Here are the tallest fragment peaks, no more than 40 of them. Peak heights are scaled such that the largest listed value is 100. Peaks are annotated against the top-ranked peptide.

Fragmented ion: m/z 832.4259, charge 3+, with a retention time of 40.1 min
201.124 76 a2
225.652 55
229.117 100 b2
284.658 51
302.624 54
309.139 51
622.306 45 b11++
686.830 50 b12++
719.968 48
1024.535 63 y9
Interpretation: EVIDAHIEHAQEVVNSQAHQLK 60%
Neutral mass: 2494.256 Da

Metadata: Sample from Aspergillus brasiliensis CBS 101740. Experimental condition: strain: CBS 101740; material: conidia; treatment: pulsed light; dose: 1.24 J/cm2. The digesting enzyme was trypsin. Instrument for these spectra: Q Exactive HF.